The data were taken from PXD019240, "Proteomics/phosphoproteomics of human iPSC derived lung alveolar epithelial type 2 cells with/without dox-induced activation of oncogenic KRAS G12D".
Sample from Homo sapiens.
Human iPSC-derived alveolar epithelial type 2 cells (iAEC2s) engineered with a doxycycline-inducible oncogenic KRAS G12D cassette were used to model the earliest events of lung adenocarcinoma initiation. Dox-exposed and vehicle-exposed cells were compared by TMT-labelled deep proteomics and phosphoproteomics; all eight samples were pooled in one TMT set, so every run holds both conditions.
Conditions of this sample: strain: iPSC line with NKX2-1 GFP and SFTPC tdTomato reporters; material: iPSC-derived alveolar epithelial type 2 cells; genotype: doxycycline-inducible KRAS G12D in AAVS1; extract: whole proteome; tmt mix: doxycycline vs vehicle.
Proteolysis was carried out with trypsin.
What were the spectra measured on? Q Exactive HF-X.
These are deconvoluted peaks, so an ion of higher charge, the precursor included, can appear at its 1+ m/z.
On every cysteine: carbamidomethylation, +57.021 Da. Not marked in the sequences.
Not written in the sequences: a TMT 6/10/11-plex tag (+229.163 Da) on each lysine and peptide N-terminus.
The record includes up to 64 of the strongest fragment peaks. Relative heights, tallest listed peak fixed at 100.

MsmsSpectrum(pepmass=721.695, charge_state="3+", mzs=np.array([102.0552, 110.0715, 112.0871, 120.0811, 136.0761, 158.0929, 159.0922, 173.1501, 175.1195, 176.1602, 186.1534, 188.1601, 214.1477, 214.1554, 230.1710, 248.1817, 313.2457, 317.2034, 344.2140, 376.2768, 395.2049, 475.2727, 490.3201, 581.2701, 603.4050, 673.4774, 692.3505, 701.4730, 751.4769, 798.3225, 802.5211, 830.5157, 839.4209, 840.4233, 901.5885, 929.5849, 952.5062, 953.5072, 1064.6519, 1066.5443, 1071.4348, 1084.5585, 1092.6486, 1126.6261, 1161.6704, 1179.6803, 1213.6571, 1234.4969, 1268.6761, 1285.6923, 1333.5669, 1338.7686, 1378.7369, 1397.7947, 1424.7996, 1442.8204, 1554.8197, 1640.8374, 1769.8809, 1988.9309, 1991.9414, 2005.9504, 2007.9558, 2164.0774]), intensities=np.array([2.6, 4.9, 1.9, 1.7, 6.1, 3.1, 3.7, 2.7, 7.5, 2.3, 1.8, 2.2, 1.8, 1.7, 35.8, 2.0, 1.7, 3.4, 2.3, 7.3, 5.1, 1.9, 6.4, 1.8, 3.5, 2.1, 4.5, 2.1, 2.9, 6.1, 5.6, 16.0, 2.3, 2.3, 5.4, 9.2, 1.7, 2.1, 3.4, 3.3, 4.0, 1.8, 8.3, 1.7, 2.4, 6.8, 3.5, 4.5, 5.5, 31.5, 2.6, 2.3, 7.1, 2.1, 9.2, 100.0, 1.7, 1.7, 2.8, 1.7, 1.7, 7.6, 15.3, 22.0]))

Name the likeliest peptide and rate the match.
NKEVYSWGCGEYGR
Confidence: 99%

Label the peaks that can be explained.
{"E immonium": 102.06, "R-NH3 immonium": 112.09, "Y immonium": 136.08, "y1-NH3": 158.09, "W immonium": 159.09, "y1": 175.12, "intact tag": 230.17, "b1": 344.21, "y3": 395.20, "y5": 581.27, "a2": 673.48, "b2": 701.47, "y7": 798.32, "a3": 802.52, "b3": 830.52, "a4": 901.59, "b4": 929.58, "a5": 1064.65, "y9": 1071.43, "b5": 1092.65, "b6-H2O": 1161.67, "b6": 1179.68, "y10": 1234.50, "y11": 1333.57}

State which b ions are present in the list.
b1, b2, b3, b4, b5 and b6.

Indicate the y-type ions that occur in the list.
y1, y3, y5, y7, y9, y10 and y11.